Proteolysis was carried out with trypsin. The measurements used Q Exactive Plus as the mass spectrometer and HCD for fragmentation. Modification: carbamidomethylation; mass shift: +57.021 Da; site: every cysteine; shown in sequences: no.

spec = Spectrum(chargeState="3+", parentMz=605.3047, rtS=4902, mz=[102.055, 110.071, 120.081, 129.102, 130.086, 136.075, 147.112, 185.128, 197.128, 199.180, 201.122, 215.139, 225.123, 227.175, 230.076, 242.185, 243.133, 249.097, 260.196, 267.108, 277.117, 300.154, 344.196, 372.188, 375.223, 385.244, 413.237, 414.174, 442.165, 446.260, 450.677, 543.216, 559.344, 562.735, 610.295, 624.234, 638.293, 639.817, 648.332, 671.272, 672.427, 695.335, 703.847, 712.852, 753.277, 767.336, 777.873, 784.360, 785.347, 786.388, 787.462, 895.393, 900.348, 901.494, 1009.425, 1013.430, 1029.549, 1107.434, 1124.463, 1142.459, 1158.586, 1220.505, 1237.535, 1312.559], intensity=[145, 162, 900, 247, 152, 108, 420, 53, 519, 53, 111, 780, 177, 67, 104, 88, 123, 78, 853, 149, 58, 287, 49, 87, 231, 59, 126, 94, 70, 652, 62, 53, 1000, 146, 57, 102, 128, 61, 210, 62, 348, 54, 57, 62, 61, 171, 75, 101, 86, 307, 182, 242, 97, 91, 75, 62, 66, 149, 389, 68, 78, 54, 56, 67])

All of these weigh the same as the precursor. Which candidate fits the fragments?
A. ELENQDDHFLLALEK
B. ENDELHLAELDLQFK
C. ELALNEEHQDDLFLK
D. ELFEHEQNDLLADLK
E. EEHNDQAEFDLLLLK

The answer is D. Matched fragment ions of the b and y series: 3 for A, 1 for B, 4 for C, 15 for D and 3 for E.

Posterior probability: 0.99
Ions assigned: 559.344 y5 | 120.081 immonium F | 260.196 y2 | 215.139 a2 | 446.260 y4 | 147.112 y1 | 1124.463 b9-H2O | 672.427 y6 | 786.388 y13 2+ | 300.154 LAD internal | 129.102 y1-H2O | 895.393 b7-H2O | 375.223 y3 | 648.332 y11 2+ | 787.462 y7 | 225.123 b2-H2O | 767.336 b6-H2O | 110.071 immonium H | 130.086 y1-NH3 | 267.108 EH internal | 562.735 b9-H2O 2+ | 102.055 a1 | 638.293 b5-H2O | 413.237 DLLA internal | 243.133 b2 | 230.076 ND internal | 414.174 FEH internal | 901.494 y8 | 242.185 y2-H2O | 372.188 b3-H2O | 785.347 b6 | 249.097 EH-H2O internal | 1158.586 y10 | 777.873 y13-NH3 2+ | 1009.425 b8-H2O | 227.175 LL internal | 1029.549 y9 | 712.852 y12 2+ | 639.817 y11-NH3 2+ | 277.117 FE internal | 703.847 y12-H2O 2+ | 1237.535 b10-H2O | 199.180 LL-CO internal | 185.128 LA internal | 543.216 FEHE internal